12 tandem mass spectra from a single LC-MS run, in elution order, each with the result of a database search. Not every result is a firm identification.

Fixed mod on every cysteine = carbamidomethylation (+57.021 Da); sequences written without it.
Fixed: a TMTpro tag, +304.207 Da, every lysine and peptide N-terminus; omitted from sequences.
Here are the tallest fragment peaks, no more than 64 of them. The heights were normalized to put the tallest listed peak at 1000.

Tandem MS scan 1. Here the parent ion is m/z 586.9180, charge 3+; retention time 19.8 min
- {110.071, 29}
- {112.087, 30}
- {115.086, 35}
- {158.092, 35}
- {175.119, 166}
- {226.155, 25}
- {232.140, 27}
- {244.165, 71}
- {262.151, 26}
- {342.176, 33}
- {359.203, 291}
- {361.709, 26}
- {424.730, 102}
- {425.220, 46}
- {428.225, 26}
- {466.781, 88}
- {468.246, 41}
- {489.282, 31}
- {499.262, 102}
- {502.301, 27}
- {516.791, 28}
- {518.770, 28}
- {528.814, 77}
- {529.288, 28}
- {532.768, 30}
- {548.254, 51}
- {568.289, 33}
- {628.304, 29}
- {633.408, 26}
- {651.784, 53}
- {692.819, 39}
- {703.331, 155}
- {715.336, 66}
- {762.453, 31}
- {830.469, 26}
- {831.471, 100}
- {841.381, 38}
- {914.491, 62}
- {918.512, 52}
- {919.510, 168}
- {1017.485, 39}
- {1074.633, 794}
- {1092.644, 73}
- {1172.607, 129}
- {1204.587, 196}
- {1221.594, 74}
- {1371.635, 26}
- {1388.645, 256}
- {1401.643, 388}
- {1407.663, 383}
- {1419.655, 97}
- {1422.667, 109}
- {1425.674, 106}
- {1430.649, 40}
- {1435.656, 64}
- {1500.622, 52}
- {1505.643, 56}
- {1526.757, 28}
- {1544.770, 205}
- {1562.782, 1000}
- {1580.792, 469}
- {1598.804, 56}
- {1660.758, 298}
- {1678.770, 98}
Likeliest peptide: SSSRGS[Phospho]SEAS[Phospho]PSR
Assignment confidence: more likely than not
Close rivals: S[Phospho]SSRGSSEAS[Phospho]PSR (less likely); SS[Phospho]SRGSSEAS[Phospho]PSR (less likely); SSS[Phospho]RGSSEAS[Phospho]PSR (less likely)
Too few site-determining ions to place the modification firmly.
Identified fragments for the first candidate:
imm R-NH3: 112.087
y1-NH3: 158.092
y1: 175.119
y2: 262.151
y3-NH3: 342.176
y3: 359.203
b4^2: 361.709
b6-H3PO4^2: 424.730
y4-H3PO4: 428.225
b7-H3PO4^2: 468.246
y5-H3PO4: 499.262
b8-H3PO4^2: 532.768
b9-H3PO4^2: 568.289
y6-H3PO4: 628.304
b10-H3PO4^2: 651.784
y7-H3PO4: 715.336

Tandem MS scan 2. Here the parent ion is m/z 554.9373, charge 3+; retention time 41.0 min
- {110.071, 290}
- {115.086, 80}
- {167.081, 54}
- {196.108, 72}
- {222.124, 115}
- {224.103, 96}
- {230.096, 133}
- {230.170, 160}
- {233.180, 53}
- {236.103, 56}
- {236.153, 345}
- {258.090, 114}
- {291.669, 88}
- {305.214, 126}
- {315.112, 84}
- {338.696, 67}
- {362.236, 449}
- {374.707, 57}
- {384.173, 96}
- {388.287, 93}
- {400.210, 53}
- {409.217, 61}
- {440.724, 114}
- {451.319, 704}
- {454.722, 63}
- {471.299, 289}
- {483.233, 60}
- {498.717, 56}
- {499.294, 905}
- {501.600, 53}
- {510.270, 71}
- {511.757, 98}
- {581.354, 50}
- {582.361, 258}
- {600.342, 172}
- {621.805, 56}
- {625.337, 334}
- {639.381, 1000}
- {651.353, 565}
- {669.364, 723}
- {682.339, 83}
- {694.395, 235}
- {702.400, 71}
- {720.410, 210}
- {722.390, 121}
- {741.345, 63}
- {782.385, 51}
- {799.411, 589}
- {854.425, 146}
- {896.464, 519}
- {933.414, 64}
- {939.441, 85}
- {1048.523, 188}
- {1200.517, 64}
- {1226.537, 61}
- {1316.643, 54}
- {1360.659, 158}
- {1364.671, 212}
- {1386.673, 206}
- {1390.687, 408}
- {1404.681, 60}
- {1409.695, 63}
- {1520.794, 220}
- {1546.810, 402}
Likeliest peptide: GHTS[Phospho]PCGMK
Assignment confidence: highly likely
Close rivals: none
Monoisotopic mass: 1661.7916 Da; Error: -0.9 ppm; Intensity explained: 53%; Order not fixed by the main ion series: none
Identified fragments:
imm H: 110.071
int. PC-CO: 230.096
int. PC: 258.090
b3-H2O^2: 291.669
whole tag: 305.214
int. PCG: 315.112
b1: 362.236
b4^2: 384.173
y4^2: 400.210
y1: 451.319
a2: 471.299
b2: 499.294
y2: 582.361
b3: 600.342
y3: 639.381
b4-H3PO4: 669.364
y4-NH3: 782.385
y4: 799.411
y5: 896.464

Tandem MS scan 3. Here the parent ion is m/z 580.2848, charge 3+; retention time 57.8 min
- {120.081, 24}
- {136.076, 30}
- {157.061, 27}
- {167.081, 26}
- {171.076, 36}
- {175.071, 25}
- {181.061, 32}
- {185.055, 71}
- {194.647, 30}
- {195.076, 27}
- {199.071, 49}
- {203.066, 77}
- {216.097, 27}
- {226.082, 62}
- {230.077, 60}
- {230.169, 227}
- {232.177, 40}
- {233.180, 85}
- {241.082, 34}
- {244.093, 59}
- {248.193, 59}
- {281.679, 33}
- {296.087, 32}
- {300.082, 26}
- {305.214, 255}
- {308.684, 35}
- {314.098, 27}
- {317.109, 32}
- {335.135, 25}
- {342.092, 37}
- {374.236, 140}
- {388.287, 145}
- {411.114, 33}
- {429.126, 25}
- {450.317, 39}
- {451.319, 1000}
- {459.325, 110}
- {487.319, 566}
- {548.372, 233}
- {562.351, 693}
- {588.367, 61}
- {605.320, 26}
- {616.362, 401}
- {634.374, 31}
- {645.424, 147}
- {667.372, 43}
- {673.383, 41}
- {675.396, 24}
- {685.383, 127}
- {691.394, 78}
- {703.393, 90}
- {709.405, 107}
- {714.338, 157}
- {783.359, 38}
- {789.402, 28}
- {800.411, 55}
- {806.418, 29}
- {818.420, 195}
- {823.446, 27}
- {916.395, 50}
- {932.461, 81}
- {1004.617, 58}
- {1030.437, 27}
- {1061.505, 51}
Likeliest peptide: S[Phospho]LESDNEEK
Assignment confidence: almost certain
Close rivals: none
Monoisotopic mass: 1737.8319 Da; Error: +0.4 ppm; Intensity explained: 65%; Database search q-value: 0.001; Order not fixed by the main ion series: S1-E3, S4-D5
Identified fragments:
int. SD-CO: 175.071
int. SD-H2O: 185.055
int. SD: 203.066
int. NE-CO: 216.097
int. NE-H2O: 226.082
int. DN: 230.077
int. NE: 244.093
y2-H2O^2: 281.679
whole tag: 305.214
int. SDN: 317.109
y1: 451.319
b2-H3PO4: 487.319
y2-H2O: 562.351
b3-H3PO4: 616.362
y3-H2O: 691.394
b4-H3PO4: 703.393
y3: 709.405
b3: 714.338
b4-H2O: 783.359
y4-NH3: 806.418
b5-H3PO4: 818.420
y4: 823.446
b5: 916.395
b6-H3PO4: 932.461
b6: 1030.437
b7-H3PO4: 1061.505

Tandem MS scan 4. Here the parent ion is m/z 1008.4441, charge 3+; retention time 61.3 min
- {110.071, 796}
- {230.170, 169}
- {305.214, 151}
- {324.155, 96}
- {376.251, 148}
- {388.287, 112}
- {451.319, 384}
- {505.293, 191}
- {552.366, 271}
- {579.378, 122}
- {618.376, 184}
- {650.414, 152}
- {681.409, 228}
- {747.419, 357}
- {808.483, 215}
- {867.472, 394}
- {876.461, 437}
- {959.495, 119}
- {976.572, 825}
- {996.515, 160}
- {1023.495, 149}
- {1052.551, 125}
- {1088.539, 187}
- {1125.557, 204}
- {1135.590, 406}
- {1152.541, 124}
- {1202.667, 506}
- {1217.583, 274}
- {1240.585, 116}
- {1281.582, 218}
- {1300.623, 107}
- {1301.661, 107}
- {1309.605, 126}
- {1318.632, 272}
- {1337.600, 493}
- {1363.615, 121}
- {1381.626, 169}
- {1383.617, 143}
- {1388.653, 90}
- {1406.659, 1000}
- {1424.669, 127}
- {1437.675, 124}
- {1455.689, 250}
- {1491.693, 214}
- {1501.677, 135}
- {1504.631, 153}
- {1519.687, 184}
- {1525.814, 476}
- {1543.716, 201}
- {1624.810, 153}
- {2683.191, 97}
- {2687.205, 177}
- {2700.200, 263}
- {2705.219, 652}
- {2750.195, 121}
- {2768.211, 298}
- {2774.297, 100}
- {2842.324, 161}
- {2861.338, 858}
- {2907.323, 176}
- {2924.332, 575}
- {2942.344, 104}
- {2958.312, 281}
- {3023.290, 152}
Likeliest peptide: AELEEM[Oxidation]EETHPS[Phospho]DEEGEETK
Assignment confidence: almost certain
Close rivals: none
Monoisotopic mass: 3022.3135 Da; Error: -1.0 ppm; Intensity explained: 46%; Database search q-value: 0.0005; Order not fixed by the main ion series: T9-H10, P11-S12, G16-E17
Identified fragments:
imm H: 110.071
whole tag: 305.214
b1: 376.251
y1: 451.319
b2: 505.293
y2: 552.366
b3: 618.376
y3: 681.409
b4: 747.419
y5: 867.472
b5: 876.461
b6-CH4SO: 959.495
y6: 996.515
b6: 1023.495
b7-CH4SO: 1088.539
y7: 1125.557
b7: 1152.541
b8-CH4SO: 1217.583
y8: 1240.585
b8: 1281.582
y9-H3PO4: 1309.605
b9-CH4SO: 1318.632
y10-H3PO4: 1406.659
b10-CH4SO: 1455.689
a10: 1491.693
b10-H2O: 1501.677
y10: 1504.631
b10: 1519.687
y11-H3PO4: 1543.716

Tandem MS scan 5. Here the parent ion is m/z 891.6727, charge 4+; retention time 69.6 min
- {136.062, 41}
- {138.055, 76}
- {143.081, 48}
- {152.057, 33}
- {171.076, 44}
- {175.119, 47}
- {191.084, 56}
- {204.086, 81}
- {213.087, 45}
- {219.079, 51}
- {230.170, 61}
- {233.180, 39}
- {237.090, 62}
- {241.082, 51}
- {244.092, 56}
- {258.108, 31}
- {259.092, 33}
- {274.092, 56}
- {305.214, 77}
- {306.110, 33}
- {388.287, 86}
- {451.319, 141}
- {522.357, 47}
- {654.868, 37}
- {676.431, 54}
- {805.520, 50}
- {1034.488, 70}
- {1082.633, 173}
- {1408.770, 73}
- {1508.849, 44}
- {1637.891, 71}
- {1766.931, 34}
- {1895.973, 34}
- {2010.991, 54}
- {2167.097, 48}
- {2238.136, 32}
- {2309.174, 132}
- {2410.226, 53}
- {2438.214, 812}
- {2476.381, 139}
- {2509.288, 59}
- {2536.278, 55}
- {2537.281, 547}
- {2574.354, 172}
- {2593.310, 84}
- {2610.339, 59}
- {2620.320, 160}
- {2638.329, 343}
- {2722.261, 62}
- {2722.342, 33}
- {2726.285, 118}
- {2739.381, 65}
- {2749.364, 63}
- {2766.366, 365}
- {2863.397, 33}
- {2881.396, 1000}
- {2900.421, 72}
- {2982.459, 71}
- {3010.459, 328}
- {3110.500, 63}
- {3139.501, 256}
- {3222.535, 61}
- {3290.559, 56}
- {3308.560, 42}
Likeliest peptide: SEEKPETVEEEDRAAEVTEDQETSMS
Assignment confidence: almost certain
Close rivals: none
Monoisotopic mass: 3562.6602 Da; Error: +0.4 ppm; Intensity explained: 53%; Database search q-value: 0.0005; Order not fixed by the main ion series: S1-K4, P5-E6, T7-V8, E19-Q21, T23-S24, M25-S26
Identified fragments:
int. AA: 143.081
y2-H2O: 219.079
y2: 237.090
int. EE-H2O: 241.082
int. DQ: 244.092
int. QE: 258.108
int. EE: 259.092
whole tag: 305.214
y3-H2O: 306.110
b6^2: 654.868
b4: 1082.633
b8: 1508.849
b9: 1637.891
b10: 1766.931
b11: 1895.973
b12: 2010.991
b13: 2167.097
b14: 2238.136
b15: 2309.174
a16: 2410.226
b16: 2438.214
a17: 2509.288
b17: 2537.281
a18: 2610.339
b18-H2O: 2620.320
b18: 2638.329
b19-H2O: 2749.364
a21: 2982.459
b21: 3010.459
b22: 3139.501
b23-H2O: 3222.535

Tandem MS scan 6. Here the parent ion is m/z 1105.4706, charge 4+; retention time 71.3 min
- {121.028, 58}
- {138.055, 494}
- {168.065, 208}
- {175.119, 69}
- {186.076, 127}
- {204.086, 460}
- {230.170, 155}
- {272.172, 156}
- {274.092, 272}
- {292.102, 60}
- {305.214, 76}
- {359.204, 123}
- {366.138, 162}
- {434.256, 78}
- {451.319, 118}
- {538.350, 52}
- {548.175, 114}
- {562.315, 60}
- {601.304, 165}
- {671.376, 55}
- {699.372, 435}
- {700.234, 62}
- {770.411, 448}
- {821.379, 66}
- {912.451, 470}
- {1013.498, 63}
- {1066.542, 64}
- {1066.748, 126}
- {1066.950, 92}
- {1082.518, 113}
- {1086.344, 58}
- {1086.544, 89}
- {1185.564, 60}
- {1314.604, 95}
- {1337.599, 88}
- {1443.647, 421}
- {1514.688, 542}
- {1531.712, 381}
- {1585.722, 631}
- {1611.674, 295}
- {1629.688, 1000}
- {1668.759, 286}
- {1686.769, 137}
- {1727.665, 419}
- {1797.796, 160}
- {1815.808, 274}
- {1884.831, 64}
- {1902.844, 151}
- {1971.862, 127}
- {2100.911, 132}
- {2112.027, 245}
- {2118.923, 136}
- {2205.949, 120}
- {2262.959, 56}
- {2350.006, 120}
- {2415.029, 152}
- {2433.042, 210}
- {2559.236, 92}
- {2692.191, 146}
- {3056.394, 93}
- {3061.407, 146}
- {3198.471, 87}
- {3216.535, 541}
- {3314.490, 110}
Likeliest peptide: EGAHAPCASEEAATESSESGSTLQPPS[Phospho]ADS[Phospho]TPDVNQSPR
Assignment confidence: highly likely
Close rivals: EGAHAPCASEEAATESSESGSTLQPPS[Phospho]ADST[Phospho]PDVNQSPR (less likely)
Too few site-determining ions to place the modification firmly.
Monoisotopic mass: 4417.8491 Da; Error: +0.9 ppm; Intensity explained: 64%; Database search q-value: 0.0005; Order not fixed by the main ion series: G2-A3, P6-S9, S17-E18, T22-Q24, P25-S30, P32-V34, N35-Q36
Identified fragments for the first candidate:
y1: 175.119
y2: 272.172
whole tag: 305.214
y3: 359.204
b1: 434.256
int. PPS[Phospho]AD: 548.175
b3: 562.315
y5: 601.304
a4: 671.376
b4: 699.372
b5: 770.411
y8: 912.451
y9: 1013.498
y10-H3PO4: 1082.518
b9: 1185.564
b10: 1314.604
b24-H2O^2: 1337.599
b11: 1443.647
b12: 1514.688
b13: 1585.722
b29-NH3^2: 1611.674
y15-H3PO4: 1629.688
b14-H2O: 1668.759
b14: 1686.769
y15: 1727.665
b15-H2O: 1797.796
b15: 1815.808
b16-H2O: 1884.831
b16: 1902.844
b17-H2O: 1971.862
b18-H2O: 2100.911
b18: 2118.923
b19: 2205.949
b20: 2262.959
b21: 2350.006
b22-H2O: 2433.042
b24: 2692.191

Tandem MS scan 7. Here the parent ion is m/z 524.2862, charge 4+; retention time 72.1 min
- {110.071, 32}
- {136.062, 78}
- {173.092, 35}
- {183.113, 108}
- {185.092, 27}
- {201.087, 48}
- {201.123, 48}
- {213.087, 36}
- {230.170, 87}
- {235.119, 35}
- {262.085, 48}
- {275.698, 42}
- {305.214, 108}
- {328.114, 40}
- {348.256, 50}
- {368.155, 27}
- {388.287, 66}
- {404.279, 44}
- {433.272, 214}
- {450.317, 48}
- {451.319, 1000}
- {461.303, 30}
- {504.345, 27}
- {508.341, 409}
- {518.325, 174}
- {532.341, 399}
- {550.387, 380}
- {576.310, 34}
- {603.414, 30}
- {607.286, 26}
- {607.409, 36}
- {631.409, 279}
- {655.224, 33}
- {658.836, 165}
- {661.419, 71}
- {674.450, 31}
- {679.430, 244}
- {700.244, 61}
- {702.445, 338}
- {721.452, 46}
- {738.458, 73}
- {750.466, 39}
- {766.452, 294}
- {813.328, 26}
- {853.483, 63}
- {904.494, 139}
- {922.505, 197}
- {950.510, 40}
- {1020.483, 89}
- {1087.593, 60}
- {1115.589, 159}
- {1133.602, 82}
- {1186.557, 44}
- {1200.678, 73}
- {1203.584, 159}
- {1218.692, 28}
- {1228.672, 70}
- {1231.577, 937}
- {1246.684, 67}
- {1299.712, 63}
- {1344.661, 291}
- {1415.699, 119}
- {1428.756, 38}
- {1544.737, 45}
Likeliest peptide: GAVPHSS[Phospho]PNLAEVK
Assignment confidence: almost certain
Close rivals: none
Monoisotopic mass: 2093.1168 Da; Error: -0.5 ppm; Intensity explained: 63%; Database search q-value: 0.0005; Order not fixed by the main ion series: G1-A2, P4-H5, P8-N9
Identified fragments:
imm H: 110.071
int. AE-CO: 173.092
int. AE: 201.087
int. PH: 235.119
y2^2: 275.698
whole tag: 305.214
b2: 433.272
y1: 451.319
a3: 504.345
b3: 532.341
y2: 550.387
b9-H2O^2: 607.286
y3-H2O: 661.419
y3: 679.430
int. PHSS[Phospho]PN: 700.244
a5: 738.458
y4: 750.466
b5: 766.452
b6: 853.483
b7-H3PO4: 922.505
b7: 1020.483
b9-H3PO4: 1133.602
a9: 1203.584
b9: 1231.577
b10-H3PO4: 1246.684
b10: 1344.661
b11: 1415.699
b12: 1544.737

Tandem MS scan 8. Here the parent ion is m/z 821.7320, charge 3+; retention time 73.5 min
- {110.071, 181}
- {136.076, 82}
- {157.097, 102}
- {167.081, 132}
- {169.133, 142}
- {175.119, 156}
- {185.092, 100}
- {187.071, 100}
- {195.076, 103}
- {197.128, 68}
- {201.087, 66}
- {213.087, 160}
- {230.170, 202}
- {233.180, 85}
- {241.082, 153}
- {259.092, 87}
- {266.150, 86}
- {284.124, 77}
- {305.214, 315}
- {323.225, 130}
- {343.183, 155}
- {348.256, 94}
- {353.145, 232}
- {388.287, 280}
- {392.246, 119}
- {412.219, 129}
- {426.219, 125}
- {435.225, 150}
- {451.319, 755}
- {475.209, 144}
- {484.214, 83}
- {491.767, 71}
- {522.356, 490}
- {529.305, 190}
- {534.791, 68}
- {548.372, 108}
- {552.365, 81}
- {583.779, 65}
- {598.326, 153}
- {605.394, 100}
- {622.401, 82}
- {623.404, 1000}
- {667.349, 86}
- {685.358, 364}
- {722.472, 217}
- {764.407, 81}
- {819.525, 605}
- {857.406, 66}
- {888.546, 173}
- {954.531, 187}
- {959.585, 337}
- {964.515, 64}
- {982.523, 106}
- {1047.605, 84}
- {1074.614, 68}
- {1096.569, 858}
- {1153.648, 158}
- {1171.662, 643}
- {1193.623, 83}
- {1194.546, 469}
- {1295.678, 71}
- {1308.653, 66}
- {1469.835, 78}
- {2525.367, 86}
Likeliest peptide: SHSS[Phospho]PSLNPDAS[Phospho]PVTAK
Assignment confidence: about even
Close rivals: SHS[Phospho]SPSLNPDAS[Phospho]PVTAK (about even)
Too few site-determining ions to place the modification firmly.
Identified fragments for the first candidate:
imm H: 110.071
int. PS-CO: 157.097
int. PS-H2O: 167.081
int. PV-CO: 169.133
int. PS: 185.092
int. DA: 187.071
int. PV: 197.128
int. PD: 213.087
int. PDA: 284.124
whole tag: 305.214
b4-H3PO4^2: 343.183
b1: 392.246
int. PSLN: 412.219
b6-H3PO4^2: 435.225
y1: 451.319
b6-H2O^2: 475.209
b6^2: 484.214
b7-H3PO4^2: 491.767
y2: 522.356
b2: 529.305
b3-H2O: 598.326
y3-H2O: 605.394
y3: 623.404
b4-H3PO4: 685.358
y4: 722.472
y5: 819.525
y6-H3PO4: 888.546
y7-H3PO4: 959.585
b7-H3PO4: 982.523
y8-H3PO4: 1074.614
b8-H3PO4: 1096.569
y9-H3PO4: 1171.662
b9-H3PO4: 1193.623
b8: 1194.546
b10-H3PO4: 1308.653

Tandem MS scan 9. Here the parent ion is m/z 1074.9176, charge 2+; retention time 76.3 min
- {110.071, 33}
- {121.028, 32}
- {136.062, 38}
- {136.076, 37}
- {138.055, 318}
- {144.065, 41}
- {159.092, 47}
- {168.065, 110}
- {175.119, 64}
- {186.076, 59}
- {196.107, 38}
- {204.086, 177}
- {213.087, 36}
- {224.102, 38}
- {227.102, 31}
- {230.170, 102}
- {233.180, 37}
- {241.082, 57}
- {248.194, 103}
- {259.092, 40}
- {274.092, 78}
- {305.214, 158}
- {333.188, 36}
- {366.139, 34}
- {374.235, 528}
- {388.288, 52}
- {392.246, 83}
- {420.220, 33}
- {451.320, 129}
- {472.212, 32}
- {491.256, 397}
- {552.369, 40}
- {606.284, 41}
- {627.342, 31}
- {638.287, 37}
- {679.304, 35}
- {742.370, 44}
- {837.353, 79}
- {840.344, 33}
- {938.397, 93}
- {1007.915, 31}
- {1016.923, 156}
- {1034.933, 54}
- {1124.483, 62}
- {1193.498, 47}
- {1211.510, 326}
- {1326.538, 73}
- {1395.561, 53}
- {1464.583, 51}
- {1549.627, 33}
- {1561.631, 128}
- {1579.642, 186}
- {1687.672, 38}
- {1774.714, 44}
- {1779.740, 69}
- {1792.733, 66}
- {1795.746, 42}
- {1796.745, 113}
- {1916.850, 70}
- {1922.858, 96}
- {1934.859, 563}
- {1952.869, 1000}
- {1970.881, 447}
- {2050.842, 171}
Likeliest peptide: S[Phospho]PSS[Phospho]DSWTCADASTGR
Assignment confidence: more likely than not
Close rivals: S[Phospho]PS[Phospho]SDSWTCADASTGR (less likely)
Too few site-determining ions to place the modification firmly.
Identified fragments for the first candidate:
imm W: 159.092
y1: 175.119
whole tag: 305.214
y3: 333.188
y4: 420.220
b1: 472.212
y5: 491.256
y6: 606.284
b3-H2O: 638.287
y8: 837.353
b5-H3PO4: 840.344
y9: 938.397
y10: 1124.483
y11-H2O: 1193.498
y11: 1211.510
y12: 1326.538
y13-H3PO4: 1395.561
y15-H3PO4: 1579.642

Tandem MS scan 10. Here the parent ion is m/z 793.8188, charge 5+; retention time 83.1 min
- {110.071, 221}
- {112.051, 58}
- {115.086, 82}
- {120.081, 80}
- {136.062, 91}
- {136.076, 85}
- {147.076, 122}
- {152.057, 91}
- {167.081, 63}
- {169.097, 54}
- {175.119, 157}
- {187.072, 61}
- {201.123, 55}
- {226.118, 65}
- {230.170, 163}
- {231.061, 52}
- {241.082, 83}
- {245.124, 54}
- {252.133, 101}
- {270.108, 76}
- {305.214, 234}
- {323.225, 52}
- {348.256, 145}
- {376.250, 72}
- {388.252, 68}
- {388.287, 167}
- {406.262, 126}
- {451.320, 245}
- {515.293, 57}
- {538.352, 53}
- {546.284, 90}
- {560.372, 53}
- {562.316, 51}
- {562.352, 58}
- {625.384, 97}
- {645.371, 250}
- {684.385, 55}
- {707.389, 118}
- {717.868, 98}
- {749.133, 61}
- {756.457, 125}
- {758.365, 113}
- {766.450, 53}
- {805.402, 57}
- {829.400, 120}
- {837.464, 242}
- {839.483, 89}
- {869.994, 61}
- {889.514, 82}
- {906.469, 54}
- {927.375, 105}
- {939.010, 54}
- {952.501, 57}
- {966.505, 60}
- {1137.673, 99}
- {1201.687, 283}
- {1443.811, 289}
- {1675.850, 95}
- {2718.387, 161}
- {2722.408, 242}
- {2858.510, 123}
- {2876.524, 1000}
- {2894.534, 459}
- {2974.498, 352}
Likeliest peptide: TPALS[Phospho]PQRPLTTQQPQS[Phospho]GTLKEPDSSK
Assignment confidence: about even
Close rivals: TPALS[Phospho]PQRPLTTQQPQSGT[Phospho]LKEPDSSK (less likely)
Too few site-determining ions to place the modification firmly.
Identified fragments for the first candidate:
whole tag: 305.214
b1: 406.262
y1: 451.320
y2: 538.352
y3: 625.384
y8^2: 756.457
y5: 837.464
b13-H3PO4^2: 839.483
y11-H3PO4^2: 869.994
b14^2: 952.501
y6: 966.505
b8-H3PO4: 1137.673

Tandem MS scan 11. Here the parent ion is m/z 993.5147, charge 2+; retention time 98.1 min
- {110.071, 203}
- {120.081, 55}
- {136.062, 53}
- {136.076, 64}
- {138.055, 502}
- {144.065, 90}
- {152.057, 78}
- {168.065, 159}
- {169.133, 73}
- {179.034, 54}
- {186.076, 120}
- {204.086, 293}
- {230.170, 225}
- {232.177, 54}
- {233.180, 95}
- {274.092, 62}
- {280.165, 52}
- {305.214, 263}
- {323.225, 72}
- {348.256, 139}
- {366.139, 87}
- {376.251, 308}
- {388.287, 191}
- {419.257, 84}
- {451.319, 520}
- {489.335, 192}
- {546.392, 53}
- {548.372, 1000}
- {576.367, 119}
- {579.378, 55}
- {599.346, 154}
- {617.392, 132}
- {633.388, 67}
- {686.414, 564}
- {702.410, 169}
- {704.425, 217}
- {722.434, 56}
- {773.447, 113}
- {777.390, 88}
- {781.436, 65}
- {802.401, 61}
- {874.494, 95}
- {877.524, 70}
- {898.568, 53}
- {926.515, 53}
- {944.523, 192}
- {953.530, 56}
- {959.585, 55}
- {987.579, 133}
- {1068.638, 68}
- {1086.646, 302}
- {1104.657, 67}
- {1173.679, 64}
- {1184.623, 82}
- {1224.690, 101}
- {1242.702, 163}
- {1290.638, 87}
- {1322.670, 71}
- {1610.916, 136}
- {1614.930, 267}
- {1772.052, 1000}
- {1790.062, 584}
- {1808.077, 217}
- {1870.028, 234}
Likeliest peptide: ALSGS[Phospho]ATLVSS[Phospho]PK
Assignment confidence: more likely than not
Close rivals: ALSGSAT[Phospho]LVSS[Phospho]PK (less likely)
Too few site-determining ions to place the modification firmly.
Identified fragments for the first candidate:
whole tag: 305.214
a1: 348.256
b1: 376.251
y1: 451.319
b2: 489.335
y2: 548.372
b3: 576.367
y3-H3PO4: 617.392
b4: 633.388
b5-H3PO4: 702.410
y4-H3PO4: 704.425
b6-H3PO4: 773.447
y4: 802.401
b7-H3PO4: 874.494
precursor-H3PO4^2: 944.523
b8-H3PO4: 987.579
b9-H3PO4: 1086.646
b10-H3PO4: 1173.679
b9: 1184.623

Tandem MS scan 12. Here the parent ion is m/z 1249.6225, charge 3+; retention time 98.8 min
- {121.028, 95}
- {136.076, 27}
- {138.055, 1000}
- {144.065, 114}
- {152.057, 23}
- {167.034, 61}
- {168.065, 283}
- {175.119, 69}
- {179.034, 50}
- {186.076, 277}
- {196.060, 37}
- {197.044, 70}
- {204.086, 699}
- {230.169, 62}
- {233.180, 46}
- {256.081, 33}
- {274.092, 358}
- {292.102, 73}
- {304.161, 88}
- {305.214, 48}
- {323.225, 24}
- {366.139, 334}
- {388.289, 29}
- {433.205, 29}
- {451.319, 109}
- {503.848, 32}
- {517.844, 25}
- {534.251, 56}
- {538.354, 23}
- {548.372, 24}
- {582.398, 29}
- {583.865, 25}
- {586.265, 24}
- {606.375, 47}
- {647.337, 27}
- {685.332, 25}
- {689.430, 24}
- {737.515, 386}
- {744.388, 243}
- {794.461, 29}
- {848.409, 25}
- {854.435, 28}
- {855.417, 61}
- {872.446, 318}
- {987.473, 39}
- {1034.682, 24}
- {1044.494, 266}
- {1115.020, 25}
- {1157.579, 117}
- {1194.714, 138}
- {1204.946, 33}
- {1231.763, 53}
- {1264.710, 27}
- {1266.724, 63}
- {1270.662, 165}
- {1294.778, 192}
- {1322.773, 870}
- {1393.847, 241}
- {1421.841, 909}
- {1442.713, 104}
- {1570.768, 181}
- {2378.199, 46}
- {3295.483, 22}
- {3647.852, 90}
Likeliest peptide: KPSLCQVPS[Phospho]TSSTDGAGDLLGDQPLTEER
Assignment confidence: more likely than not
Close rivals: KPSLCQVPSTSS[Phospho]TDGAGDLLGDQPLTEER (less likely); KPSLCQVPSTS[Phospho]STDGAGDLLGDQPLTEER (less likely)
Too few site-determining ions to place the modification firmly.
Identified fragments for the first candidate:
y1: 175.119
y2: 304.161
whole tag: 305.214
y3: 433.205
b4^2: 517.844
y4: 534.251
int. PSLCQ: 586.265
y5: 647.337
int. PSLCQV: 685.332
b1: 737.515
y6: 744.388
b9-H3PO4^2: 794.461
y7-H2O: 854.435
y7-NH3: 855.417
y7: 872.446
y8: 987.473
b4: 1034.682
y9: 1044.494
y10: 1157.579
b5: 1194.714
y11: 1270.662
a6: 1294.778
b6: 1322.773
a7: 1393.847
b7: 1421.841
y13: 1442.713
y15: 1570.768

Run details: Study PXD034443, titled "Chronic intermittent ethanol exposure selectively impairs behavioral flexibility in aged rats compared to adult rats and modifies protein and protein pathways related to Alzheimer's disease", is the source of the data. The sample originates from Rattus norvegicus. Sample conditions: material: hippocampus; time: aged (70 weeks old at start); extract: phosphopeptide enrichment; tmt mix: ethanol gavage and water gavage rats; fraction: 11. The protein sample was treated with trypsin for digestion. Data acquired on Q Exactive HF.